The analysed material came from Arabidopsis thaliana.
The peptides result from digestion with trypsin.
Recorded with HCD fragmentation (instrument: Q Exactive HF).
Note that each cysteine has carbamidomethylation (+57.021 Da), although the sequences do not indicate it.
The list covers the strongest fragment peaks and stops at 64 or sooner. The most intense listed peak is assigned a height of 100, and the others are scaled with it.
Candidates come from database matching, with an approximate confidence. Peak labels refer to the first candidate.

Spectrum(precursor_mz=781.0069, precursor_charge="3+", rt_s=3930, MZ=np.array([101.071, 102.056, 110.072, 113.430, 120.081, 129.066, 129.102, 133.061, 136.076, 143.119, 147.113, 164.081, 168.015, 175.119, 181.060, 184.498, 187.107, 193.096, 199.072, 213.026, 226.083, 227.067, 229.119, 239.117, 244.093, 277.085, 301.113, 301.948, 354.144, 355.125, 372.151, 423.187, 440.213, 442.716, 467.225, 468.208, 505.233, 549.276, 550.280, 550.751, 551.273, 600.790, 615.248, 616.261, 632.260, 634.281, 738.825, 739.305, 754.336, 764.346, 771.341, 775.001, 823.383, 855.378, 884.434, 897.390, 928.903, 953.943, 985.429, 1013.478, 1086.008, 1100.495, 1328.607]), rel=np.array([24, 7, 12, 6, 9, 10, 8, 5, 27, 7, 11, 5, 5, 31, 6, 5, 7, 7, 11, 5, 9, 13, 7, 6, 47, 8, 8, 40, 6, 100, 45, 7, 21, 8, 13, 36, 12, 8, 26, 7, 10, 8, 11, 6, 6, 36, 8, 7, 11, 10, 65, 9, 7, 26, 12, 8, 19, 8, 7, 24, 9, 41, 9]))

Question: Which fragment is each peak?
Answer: 175.119 y(1) +R, 505.233 y(4) +NSE, 634.281 y(5) +E, 771.341 y(6) +H, 884.434 y(7) +I, 442.716 y(7)(2+), 1013.478 y(8) +E, 1100.495 y(9) +S, 550.751 y(9)(2+), 1328.607 y(11) +EV, 855.378 y(14)(2+) +SFM(ox), 928.903 y(15)(2+) +M(ox), 985.429 y(16)(2+) +I, 244.093 b(2) +QD, 372.151 b(3) +Q, 632.260 b(5) +IM(ox), 616.261 y(5)-H2O, 226.083 b(2)-H2O, 227.067 b(2)-NH3, 354.144 b(3)-H2O, 355.125 b(3)-NH3, 467.225 b(4)-H2O, 468.208 b(4)-NH3, 615.248 b(5)-NH3, 101.071 a(1), 775.001 parent-H2O(3+), 187.107 int. VS, 229.119 int. EV, 277.085 int. M(ox)E, 102.056 E immonium, 110.072 H immonium, 120.081 F immonium

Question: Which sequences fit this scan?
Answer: QDQIM(ox)SFM(ox)EVSEIHENSER (prob. 99%)

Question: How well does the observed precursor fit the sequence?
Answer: Calculation gives m/z 781.0072, hence an error of -0.4 ppm.

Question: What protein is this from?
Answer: Protein SIEVE ELEMENT OCCLUSION A (SEOA, Q93XX2), residues 366 to 384; number of other genes with the same peptide: 2.

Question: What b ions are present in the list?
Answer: b2, b3 and b5.

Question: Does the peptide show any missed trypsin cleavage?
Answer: No missed cleavages.